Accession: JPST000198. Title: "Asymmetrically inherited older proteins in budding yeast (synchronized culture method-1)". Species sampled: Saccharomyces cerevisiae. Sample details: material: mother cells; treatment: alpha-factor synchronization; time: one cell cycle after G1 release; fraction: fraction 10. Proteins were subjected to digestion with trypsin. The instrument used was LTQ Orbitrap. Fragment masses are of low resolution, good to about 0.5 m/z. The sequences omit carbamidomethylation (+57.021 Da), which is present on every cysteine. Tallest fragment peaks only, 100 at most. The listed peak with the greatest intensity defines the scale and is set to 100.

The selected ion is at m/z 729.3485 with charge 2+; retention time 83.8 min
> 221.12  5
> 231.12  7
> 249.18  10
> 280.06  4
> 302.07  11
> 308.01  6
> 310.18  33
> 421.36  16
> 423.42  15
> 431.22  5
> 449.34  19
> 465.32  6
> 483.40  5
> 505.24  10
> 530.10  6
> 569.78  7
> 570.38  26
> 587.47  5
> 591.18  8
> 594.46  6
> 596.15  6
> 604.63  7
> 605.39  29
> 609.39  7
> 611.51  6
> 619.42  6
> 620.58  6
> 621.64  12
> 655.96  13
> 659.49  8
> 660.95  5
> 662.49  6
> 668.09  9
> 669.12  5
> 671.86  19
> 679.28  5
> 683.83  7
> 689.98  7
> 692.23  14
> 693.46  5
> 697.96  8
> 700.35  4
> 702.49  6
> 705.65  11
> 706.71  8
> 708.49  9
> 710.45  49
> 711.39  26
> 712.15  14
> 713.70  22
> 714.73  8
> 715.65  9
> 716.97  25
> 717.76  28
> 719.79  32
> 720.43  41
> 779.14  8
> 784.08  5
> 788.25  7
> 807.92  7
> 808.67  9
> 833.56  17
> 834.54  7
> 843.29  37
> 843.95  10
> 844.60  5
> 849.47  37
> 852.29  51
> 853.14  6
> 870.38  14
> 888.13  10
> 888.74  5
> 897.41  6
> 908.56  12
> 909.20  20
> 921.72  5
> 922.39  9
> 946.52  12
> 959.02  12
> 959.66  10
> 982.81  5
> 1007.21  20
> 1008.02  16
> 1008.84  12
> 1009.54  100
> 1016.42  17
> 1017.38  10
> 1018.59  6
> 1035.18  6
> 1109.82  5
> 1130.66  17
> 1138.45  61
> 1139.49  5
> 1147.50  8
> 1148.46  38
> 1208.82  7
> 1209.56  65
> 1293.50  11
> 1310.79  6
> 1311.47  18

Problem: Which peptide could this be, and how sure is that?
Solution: FTAECLCFIYK(+6) - confident, 98%

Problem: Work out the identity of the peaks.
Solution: [(849.47, "y6"), (1009.54, "y7"), (505.24, "y7++"), (1138.45, "y8"), (569.78, "y8++"), (1209.56, "y9"), (605.39, "y9++"), (655.96, "y10++"), (249.18, "b2"), (449.34, "b4"), (609.39, "b5"), (231.12, "b2-H2O"), (302.07, "b3-H2O"), (431.22, "b4-H2O"), (591.18, "b5-H2O"), (221.12, "a2"), (720.43, "precursor-H2O++"), (1139.49, "y8 isotope")]

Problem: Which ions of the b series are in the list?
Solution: b2, b4 and b5.

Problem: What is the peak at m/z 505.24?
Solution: Ion: y7++. m/z: 505.24. Corresponds to the last 7 residues (CLCFIYK), charge 2+.

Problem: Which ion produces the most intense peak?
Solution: The annotation at m/z 1009.54 is y7, which stands for the last 7 residues (CLCFIYK), charge 1+.